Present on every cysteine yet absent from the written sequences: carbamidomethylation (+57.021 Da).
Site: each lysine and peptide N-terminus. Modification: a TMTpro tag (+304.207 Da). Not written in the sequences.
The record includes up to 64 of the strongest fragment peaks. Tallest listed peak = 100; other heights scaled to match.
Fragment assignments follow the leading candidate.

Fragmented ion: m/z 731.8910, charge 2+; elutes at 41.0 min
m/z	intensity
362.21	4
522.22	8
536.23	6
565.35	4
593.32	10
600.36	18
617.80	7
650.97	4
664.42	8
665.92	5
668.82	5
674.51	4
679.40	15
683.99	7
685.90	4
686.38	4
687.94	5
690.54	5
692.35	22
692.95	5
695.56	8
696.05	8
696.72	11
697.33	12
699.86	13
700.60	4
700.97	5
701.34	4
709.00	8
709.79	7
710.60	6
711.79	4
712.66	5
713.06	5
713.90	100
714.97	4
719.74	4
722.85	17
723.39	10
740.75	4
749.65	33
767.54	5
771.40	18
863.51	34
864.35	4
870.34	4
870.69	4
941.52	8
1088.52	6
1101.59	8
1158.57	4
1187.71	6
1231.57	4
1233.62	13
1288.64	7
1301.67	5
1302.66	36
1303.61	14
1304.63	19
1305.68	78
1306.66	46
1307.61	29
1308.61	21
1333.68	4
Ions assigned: 863.51: b6; 692.35: b4; 771.40: y7; 600.36: y5; 722.85: parent-H2O(2+); 697.33: y6-NH3; 593.32: b3; 941.52: y9; 1101.59: y10; 522.22: b2; 664.42: a4; 1288.64: b10; 1088.52: b8; 1187.71: b9; 674.51: b4-H2O; 362.21: b1; 565.35: a3; 864.35: b6 13C
Ranked matches:
  GCAVGNPQVTR (0.99)
Formula: C54[13C]7H104N18[15N]2O19S | Theoretical neutral mass: 1461.7683 Da | Intensity explained: 25% | Bond coverage: 8 of 10 | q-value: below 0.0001 | From protein: DUF2254 domain-containing protein (KY5_6949c, A0A291QKB5) | Observed mass: 1461.767 Da | Order taken from the database: G5-N6, P7-Q8

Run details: Biological source: Streptomyces formicae. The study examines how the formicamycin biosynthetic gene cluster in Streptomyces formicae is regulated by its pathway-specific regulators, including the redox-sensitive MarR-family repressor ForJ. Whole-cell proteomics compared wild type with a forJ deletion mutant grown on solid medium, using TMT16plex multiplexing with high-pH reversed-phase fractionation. Sample details: material: whole-cell biomass; medium: SFM agar; time: 5 days growth. Cleavage enzyme: trypsin. Instrument: Orbitrap Eclipse (fragmentation by CID). MS2 resolution: low (0.5 m/z tolerance).